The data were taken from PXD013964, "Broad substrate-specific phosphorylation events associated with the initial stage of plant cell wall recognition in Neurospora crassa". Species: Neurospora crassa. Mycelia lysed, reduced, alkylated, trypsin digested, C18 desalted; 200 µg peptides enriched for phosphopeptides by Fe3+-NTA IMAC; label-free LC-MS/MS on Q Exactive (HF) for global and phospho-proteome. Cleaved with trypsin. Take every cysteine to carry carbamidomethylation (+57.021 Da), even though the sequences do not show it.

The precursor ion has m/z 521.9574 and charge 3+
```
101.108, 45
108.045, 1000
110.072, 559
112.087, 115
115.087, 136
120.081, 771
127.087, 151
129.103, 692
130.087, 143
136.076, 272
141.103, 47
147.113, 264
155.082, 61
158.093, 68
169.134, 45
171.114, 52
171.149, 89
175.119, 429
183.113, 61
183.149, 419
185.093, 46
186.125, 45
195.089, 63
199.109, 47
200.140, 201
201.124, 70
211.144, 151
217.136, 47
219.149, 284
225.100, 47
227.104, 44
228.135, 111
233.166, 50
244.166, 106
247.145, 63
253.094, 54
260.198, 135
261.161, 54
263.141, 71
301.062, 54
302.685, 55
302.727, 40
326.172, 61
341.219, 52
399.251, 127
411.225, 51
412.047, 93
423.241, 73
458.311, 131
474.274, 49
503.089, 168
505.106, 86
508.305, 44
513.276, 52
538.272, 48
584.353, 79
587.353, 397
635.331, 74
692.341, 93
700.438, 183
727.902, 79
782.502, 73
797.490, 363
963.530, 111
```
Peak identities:
| m/z | ion |
|---|---|
| 120.081 | immonium F |
| 175.119 | y1 |
| 112.087 | immonium R-NH3 |
| 692.341 | y6 |
| 171.149 | a2 |
| 423.241 | y3 |
| 158.093 | y1-NH3 |
| 538.272 | y4 |
| 101.108 | immonium K |
| 508.305 | b5-NH3 |
Leading candidate: VVTKPTFVGPDFTR
Confidence: 0.60
Also possible: NILFVINNPEVYK as its M+1 isotope (0.10)